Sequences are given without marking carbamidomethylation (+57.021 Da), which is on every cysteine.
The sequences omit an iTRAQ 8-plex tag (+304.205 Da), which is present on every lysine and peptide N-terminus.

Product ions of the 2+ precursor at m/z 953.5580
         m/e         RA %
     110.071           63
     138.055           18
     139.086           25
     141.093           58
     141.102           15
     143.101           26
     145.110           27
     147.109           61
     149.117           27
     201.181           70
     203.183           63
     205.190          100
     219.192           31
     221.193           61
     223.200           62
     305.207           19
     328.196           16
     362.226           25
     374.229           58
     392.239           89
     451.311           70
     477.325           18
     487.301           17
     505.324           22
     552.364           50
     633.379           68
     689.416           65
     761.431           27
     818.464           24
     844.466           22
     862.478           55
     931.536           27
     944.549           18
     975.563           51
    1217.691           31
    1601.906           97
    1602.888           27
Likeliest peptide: SLQQTILEHTK (confidence 0.99)
Molecular formula: C70[13C]14H144N22[15N]2O25; Calculated mass: 1905.1145 Da; Precursor mass error: -6.8 ppm; Bond coverage: 10 of 10; Protein: Annexin (A0A9E8K439); Precursor neutral mass: 1905.101 Da
Matched peaks:
ion	m/z
y1	451.311
y2	552.364
y3	689.416
y4	818.464
y5	931.536
b1	392.239
b2	505.324
b3	633.379
b4	761.431
b5	862.478
b6	975.563
b8	1217.691
b5-18	844.466
a2	477.325
p-18^2+	944.549
imm. H	110.071
whole tag	305.207

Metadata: The proteins were cleaved with trypsin. Data were collected on Q Exactive.